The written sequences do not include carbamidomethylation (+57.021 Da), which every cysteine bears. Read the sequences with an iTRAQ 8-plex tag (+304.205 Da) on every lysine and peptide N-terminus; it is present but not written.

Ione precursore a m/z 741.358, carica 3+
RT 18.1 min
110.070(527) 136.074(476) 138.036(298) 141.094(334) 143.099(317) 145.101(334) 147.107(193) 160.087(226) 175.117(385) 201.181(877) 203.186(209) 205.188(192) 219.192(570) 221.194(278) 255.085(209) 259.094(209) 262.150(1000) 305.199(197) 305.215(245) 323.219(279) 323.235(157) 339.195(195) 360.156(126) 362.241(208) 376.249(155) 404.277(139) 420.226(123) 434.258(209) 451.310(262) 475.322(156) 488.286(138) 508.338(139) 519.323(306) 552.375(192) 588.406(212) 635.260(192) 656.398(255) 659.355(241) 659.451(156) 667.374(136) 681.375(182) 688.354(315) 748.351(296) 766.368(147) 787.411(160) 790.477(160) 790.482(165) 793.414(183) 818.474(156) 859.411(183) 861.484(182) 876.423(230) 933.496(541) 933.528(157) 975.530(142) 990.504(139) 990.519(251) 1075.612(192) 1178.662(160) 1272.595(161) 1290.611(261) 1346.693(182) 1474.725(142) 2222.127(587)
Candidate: DREIDGLNEQLEEDSR
P(correct): 0.99
Close rivals: -
Calculated mass: 2221.0765 Da; Cleavages seen: 8 of 15; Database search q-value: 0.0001
Peak labels: 175.117 is y1, 262.150 is y2, 635.260 is y5, 748.351 is y6, 876.423 is y7, 818.474 is b4, 933.496 is b5, 990.519 is b6, 1346.693 is b9, 1474.725 is b10, 360.156 is y3-NH3, 1272.595 is y11-NH3, 688.354 is b3-NH3, 790.477 is a4, 305.215 is cleaved tag

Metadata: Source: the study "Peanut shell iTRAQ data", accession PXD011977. Organism(s): Arachis hypogaea. Experimental condition: run type: fraction series; material: shell; extract: high-pH reversed-phase peptide fraction; itraq channels: mixed treatment conditions. enzyme=trypsin. The mass spectrometer used for acquisition was TripleTOF 5600.